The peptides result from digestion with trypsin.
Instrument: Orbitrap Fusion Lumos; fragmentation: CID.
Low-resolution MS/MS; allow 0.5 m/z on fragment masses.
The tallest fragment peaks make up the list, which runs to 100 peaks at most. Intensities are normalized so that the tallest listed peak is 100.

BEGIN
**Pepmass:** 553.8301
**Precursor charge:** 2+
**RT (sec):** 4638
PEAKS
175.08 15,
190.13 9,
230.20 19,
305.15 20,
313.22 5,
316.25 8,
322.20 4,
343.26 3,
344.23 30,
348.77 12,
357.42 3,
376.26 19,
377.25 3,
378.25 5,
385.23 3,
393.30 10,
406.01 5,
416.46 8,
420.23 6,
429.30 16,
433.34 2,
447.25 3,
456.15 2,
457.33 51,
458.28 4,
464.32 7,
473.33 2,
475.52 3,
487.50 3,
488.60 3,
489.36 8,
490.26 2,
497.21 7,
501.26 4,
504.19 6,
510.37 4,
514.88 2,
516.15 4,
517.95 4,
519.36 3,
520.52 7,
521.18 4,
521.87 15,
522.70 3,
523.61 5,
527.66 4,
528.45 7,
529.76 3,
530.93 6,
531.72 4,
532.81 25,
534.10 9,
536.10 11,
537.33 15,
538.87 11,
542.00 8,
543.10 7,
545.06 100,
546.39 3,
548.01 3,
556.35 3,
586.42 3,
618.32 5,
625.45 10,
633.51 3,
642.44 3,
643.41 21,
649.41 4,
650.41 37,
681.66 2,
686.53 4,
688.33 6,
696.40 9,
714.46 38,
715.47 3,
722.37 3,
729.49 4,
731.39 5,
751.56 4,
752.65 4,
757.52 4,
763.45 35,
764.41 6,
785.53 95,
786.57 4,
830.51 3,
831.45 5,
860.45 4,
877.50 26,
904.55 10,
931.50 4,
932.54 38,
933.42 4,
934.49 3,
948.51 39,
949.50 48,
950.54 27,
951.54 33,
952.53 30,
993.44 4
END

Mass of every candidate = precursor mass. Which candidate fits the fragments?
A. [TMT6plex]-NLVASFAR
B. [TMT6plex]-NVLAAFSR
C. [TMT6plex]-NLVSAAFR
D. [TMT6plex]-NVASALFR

Answer C: [TMT6plex]-NLVSAAFR.

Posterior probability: 99%
Interpreted peaks: 175.08 -> y1; 305.15 -> y2-NH3; 316.25 -> a1; 322.20 -> y2; 344.23 -> b1; 376.26 -> y3-NH3; 377.25 -> y3-NH3 iso1; 393.30 -> y3; 429.30 -> a2; 447.25 -> y4-NH3; 457.33 -> b2; 458.28 -> b2 iso1; 464.32 -> y4; 528.45 -> a3; 545.06 -> precursor-H2O²⁺; 556.35 -> b3; 625.45 -> b4-H2O; 643.41 -> b4; 650.41 -> y6; 696.40 -> b5-H2O; 714.46 -> b5; 715.47 -> b5 iso1; 763.45 -> y7; 764.41 -> y7 iso1; 785.53 -> b6; 786.57 -> b6 iso1; 904.55 -> a7; 932.54 -> b7; 933.42 -> b7 iso1